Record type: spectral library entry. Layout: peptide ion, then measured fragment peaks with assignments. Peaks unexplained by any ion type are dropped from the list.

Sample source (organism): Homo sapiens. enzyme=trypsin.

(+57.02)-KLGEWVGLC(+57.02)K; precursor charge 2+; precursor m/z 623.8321
281.198	8	b2-H2O
307.141	15	y2
477.251	31	y4
542.262	8	b9-NH3++
576.311	14	y5
615.319	17	parent-NH3++
762.394	11	y6
770.413	20	b6
810.402	8	b7-NH3
891.439	12	y7
940.515	7	b8
948.453	100	y8
1061.539	33	y9
1062.541	36	y9 M+1
Conf.: 85%